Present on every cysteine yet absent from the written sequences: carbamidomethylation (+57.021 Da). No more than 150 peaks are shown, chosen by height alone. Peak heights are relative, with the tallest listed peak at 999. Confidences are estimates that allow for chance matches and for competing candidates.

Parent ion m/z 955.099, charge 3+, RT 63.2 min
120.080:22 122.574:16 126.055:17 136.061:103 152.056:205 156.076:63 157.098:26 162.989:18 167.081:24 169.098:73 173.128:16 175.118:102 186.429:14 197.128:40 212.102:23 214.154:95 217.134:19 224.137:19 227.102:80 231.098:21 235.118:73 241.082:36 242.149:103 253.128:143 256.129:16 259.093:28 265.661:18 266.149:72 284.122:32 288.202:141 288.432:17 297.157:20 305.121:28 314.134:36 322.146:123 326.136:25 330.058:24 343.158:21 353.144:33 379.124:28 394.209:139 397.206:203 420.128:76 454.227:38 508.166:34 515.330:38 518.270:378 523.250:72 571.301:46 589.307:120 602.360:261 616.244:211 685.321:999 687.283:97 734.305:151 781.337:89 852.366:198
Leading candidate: QLPALDGSLMGPESPPAQEEEAPVS(+79.97)PH [probable]
Bonds covered: 7 of 26
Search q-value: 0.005
Protein: Protein KRI1 homolog (KRI1, Q8N9T8)
Protein positions: 615-641
Taxon: Homo sapiens
Order taken from the database: Q1-L2, P3-S14, P15-E21, P23-V24
Fragment annotation: 685.321 is y13-H3PO4++ | 518.270 is y5-H3PO4 | 616.244 is y5 | 397.206 is int(PALD) | 734.305 is y13++ | 253.128 is y2 | 394.209 is int(PPAQ) | 322.146 is y3-H3PO4 | 589.307 is y6-H3PO4 | 242.149 is b2 | 687.283 is y6 | 214.154 is a2 | 227.102 is int(PE) | 420.128 is y3 | 169.098 is int(PA) | 235.118 is y2-H2O | 523.250 is int(PPAQE) | 266.149 is int(PPA) | 156.076 is y1 | 197.128 is int(PV) | 454.227 is int(PALDG) | 314.134 is int(PES) | 241.082 is int(EE-H2O) | 284.122 is int(GPE) | 259.093 is int(EE) | 231.098 is int(EE-CO) | 297.157 is int(PAQ) | 224.137 is b2-H2O

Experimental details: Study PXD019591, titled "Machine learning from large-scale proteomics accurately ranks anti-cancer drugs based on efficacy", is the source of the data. The sample was taken from Homo sapiens. Sample details: material: cancer cell line. Peptides were generated by digestion with trypsin. Data were collected on Q Exactive Plus.